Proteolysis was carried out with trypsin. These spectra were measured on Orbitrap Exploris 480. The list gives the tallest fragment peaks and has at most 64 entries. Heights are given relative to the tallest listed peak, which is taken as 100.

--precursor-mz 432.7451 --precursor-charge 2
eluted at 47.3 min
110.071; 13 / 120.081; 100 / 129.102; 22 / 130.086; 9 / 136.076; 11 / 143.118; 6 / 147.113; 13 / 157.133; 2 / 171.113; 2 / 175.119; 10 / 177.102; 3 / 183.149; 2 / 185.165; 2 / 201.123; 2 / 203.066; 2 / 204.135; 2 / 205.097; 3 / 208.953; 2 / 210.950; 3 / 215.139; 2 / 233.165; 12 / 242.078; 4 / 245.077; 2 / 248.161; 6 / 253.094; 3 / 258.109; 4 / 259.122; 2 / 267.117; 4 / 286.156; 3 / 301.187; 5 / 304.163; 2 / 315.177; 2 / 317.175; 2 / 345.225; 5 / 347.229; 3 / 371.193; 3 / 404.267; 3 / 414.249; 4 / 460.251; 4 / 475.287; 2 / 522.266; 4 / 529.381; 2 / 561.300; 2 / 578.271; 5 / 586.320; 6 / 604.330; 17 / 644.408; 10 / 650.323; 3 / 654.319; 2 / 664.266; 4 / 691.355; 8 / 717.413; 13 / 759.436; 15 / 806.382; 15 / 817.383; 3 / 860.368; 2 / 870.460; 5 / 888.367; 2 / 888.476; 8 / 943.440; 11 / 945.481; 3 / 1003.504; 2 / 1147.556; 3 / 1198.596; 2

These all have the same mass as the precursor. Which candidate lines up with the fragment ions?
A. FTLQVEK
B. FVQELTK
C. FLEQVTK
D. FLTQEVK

C - FLEQVTK. The b and y ion matches total 2 for A, 3 for B, 6 for C and 3 for D.

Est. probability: 99%
Annotated peaks: 120.081 = imm(F), 129.102 = y1-H2O, 130.086 = y1-NH3, 147.113 = y1, 201.123 = internal VT, 233.165 = a2, 248.161 = y2, 258.109 = internal EQ, 347.229 = y3, 371.193 = internal LEQ, 475.287 = y4, 586.320 = y5-H2O, 604.330 = y5, 717.413 = y6